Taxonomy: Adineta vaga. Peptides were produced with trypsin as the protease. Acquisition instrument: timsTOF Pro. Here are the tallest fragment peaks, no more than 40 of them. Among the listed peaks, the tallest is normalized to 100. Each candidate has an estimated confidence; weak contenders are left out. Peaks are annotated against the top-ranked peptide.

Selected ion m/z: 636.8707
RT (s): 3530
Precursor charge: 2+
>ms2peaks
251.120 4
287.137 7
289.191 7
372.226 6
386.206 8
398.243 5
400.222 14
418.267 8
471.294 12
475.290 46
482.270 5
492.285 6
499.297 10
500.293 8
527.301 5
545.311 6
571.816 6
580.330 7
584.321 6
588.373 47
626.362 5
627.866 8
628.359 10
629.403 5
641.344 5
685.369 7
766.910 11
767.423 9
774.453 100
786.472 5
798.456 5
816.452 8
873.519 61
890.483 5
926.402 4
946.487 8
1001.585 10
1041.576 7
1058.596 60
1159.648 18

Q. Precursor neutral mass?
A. 1271.727 Da, found by subtracting 1.00728 from the m/z and multiplying the difference by 2.

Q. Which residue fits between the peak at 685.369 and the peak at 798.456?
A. It works out to 113.087, which fits leucine or isoleucine (L/I) (residue mass 113.084).

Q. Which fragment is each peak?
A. 418.267 is y4; 475.290 is y5 +G; 588.373 is y6 +L; 774.453 is y7 +W; 873.519 is y8 +V; 1001.585 is y9 +Q; 1058.596 is y10 +G; 1159.648 is y11 +T; 580.330 is y11^2; 400.222 is b4; 499.297 is b5 +V; 685.369 is b6 +W; 798.456 is b7 +L; 492.285 is y9-H2O^2; 1041.576 is y10-NH3; 571.816 is y11-NH3^2; 482.270 is b5-NH3; 372.226 is a4; 471.294 is a5; 627.866 is p-H2O^2; 628.359 is p-NH3^2; 287.137 is internal TGQ; 386.206 is internal TGQV; 527.301 is internal QVWL

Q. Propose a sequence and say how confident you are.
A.
- LTGQVWLGGLTK - secure, 99%